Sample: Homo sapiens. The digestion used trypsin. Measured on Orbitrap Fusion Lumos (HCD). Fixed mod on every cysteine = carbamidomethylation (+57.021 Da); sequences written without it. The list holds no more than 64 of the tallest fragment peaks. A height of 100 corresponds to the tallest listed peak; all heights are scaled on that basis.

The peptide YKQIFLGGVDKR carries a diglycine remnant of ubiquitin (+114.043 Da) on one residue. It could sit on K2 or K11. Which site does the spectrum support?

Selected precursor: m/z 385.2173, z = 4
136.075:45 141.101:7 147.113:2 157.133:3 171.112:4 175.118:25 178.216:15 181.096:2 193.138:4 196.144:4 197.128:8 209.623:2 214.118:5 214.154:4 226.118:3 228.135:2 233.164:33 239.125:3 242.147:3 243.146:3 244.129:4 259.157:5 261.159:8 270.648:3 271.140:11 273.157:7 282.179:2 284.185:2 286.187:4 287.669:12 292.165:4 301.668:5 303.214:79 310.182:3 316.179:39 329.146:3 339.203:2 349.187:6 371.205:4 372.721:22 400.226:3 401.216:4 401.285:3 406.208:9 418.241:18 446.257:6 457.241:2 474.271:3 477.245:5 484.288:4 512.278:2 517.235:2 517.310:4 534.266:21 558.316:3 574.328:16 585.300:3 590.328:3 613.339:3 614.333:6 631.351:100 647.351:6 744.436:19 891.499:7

site: K2 | peptide: YK[GG]QIFLGGVDKR. Supporting ion data: y2 at 303.214, y7++ at 372.721 and b3 at 534.266. Fit: K2, not K11.

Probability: 0.99
Marked peaks:
| m/z | ion |
|---|---|
| 136.075 | immonium Y |
| 171.112 | int LG |
| 175.118 | y1 |
| 209.623 | y3++ |
| 214.118 | int GGV |
| 214.154 | int QI-CO |
| 228.135 | int LGG |
| 233.164 | int IF-CO |
| 242.147 | int QI |
| 244.129 | int DK |
| 259.157 | y4++ |
| 261.159 | int IF |
| 286.187 | y2-NH3 |
| 287.669 | y5++ |
| 303.214 | y2 |
| 316.179 | y6++ |
| 329.146 | int GGVD |
| 371.205 | int K[GG]Q |
| 372.721 | y7++ |
| 400.226 | y3-H2O |
| 401.216 | y3-NH3 |
| 406.208 | b2 |
| 418.241 | y3 |
| 446.257 | y8++ |
| 484.288 | int K[GG]QI |
| 517.235 | b3-NH3 |
| 517.310 | y4 |
| 534.266 | b3 |
| 558.316 | y10-NH3++ |
| 574.328 | y5 |
| 613.339 | y6-H2O |
| 631.351 | y6 |
| 647.351 | b4 |
| 744.436 | y7 |
| 891.499 | y8 |